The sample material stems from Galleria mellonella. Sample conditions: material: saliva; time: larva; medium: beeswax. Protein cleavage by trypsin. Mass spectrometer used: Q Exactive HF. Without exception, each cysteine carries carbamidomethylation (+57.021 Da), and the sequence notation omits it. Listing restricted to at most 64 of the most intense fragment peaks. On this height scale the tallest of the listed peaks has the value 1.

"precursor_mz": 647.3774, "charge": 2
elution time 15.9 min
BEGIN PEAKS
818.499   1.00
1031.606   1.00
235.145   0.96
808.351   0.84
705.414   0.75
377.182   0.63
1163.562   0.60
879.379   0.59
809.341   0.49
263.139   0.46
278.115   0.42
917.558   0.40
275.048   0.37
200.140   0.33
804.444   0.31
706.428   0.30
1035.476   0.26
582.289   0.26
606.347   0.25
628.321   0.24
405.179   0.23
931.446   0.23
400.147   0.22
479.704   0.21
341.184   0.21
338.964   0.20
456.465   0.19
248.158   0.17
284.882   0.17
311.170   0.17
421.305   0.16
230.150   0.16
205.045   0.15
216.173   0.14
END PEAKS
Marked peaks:
m/z 818.499: y(7)
m/z 1031.606: y(9)
m/z 235.145: a(2)
m/z 705.414: y(6)
m/z 377.182: b(3)
m/z 263.139: b(2)
m/z 278.115: int(YN)
m/z 606.347: y(5)
m/z 230.150: int(TK)
Top candidate: VYNVIVETTKK 0.99
Chemical formula: C59H100N14O18
From protein: Apolipophorin (Q68YP1)
Taxon: Galleria mellonella
Neutral mass: 1292.740 Da